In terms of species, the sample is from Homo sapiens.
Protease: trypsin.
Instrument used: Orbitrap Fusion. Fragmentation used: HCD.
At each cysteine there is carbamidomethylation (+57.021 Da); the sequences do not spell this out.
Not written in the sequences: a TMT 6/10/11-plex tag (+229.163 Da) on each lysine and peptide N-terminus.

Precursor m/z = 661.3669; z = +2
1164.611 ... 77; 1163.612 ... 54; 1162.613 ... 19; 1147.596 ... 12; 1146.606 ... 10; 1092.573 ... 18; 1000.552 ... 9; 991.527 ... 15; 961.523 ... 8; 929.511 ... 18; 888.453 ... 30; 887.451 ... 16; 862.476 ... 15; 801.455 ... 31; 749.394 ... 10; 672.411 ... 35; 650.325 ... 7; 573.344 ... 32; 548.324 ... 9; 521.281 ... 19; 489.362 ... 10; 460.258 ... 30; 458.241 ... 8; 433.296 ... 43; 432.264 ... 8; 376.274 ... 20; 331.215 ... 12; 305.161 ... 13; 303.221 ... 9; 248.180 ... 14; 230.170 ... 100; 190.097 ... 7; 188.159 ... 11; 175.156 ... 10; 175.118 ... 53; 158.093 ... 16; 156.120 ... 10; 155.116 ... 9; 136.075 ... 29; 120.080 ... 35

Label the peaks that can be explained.
120.08 imm. F
158.09 y1-NH3
175.12 y1
230.17 whole tag
303.22 a1
305.16 y2-NH3
331.22 b1
432.26 a2
460.26 b2
521.28 y4
573.34 b3
650.33 y5
672.41 b4
749.39 y6
801.46 b5
862.48 y7
929.51 b6
991.53 y8
1000.55 b7

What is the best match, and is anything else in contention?
TELVEQAFR (99%)